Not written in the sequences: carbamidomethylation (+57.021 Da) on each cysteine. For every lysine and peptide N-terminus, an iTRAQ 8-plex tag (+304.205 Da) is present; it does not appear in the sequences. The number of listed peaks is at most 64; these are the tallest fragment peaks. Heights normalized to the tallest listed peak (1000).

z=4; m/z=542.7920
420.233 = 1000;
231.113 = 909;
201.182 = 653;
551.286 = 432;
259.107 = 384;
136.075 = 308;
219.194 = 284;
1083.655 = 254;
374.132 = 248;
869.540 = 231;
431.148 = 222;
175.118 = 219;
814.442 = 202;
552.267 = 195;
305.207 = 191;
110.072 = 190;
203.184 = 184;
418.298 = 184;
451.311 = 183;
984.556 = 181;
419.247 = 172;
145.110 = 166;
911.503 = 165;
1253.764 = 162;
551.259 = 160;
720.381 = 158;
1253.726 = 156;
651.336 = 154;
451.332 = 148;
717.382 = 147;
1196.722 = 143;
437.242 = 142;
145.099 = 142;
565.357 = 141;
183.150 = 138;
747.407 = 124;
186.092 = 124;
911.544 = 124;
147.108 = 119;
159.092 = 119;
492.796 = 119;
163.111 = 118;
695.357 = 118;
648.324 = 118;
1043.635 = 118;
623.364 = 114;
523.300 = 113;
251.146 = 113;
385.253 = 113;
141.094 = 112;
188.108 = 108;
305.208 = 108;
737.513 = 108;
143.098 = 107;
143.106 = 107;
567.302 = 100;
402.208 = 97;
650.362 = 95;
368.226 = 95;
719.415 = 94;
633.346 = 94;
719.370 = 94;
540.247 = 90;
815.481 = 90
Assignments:
175.118	y1
385.253	y3
814.442	y8
911.503	y9
420.233	b1
551.286	b2
648.324	b3
747.407	b4
368.226	y3-NH3
305.208	intact tag
Top candidate: DMPVLQDGPPPGGFAPIR
Confidence: high
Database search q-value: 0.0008
Precursor neutral mass: 2167.139 Da

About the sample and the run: Sample species: Arachis hypogaea. Sample details: run type: fraction series; material: shell; extract: high-pH reversed-phase peptide fraction; itraq channels: mixed treatment conditions. Digestion protease: trypsin. Acquired on TripleTOF 5600.